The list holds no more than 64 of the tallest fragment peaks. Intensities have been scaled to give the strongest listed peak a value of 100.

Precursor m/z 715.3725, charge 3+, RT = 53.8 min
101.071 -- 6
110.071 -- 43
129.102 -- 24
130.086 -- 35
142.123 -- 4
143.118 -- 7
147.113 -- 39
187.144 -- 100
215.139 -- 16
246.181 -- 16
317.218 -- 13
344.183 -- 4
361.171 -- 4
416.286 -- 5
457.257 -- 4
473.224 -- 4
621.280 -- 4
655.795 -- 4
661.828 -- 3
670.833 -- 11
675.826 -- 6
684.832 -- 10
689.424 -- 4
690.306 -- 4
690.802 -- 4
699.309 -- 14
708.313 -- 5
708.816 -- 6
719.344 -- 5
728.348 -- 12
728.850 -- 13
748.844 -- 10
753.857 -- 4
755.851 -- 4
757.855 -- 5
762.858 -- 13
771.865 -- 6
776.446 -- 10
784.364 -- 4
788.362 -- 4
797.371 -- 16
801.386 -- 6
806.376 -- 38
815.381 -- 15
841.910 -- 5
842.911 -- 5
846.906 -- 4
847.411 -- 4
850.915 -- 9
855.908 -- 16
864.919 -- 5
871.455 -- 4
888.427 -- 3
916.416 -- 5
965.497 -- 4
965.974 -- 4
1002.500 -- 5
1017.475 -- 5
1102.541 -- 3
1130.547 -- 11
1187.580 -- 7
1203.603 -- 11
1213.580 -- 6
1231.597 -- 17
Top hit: TIEEIREMQTHSSSVVAVK (confidence 0.99)
Modifications: none; Chemical formula: C90H154N26O32S; Backbone bonds with an ion: 15 of 18; Precursor neutral mass: 2143.096 Da; Order not shown by the fragments: T1-I2, I5-E7
Peak identities: y1 = 147.113, y2 = 246.181, y3 = 317.218, y4 = 416.286, y7 = 689.424, y8 = 776.446, y9++ = 457.257, y17++ = 965.497, b2 = 215.139, b3 = 344.183, b4 = 473.224, b7 = 871.455, b8 = 1002.500, b9 = 1130.547, b10 = 1231.597, b11++ = 684.832, b12++ = 728.348, b13++ = 771.865, b14++ = 815.381, b15++ = 864.919, y1-H2O = 129.102, y1-NH3 = 130.086, b10-H2O = 1213.580, b11-H2O++ = 675.826, b12-H2O++ = 719.344, b13-H2O++ = 762.858, b14-H2O++ = 806.376, b15-H2O++ = 855.908, a2 = 187.144, a10 = 1203.603, int(SSSV) = 361.171, imm(Q) = 101.071, imm(H) = 110.071, b12++ iso1 = 728.850

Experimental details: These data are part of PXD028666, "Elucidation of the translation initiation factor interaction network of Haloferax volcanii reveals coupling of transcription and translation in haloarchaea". Sample origin: Haloferax volcanii. The enzyme used for digestion was trypsin. Spectra were acquired by HCD fragmentation; the instrument was LTQ Orbitrap Velos.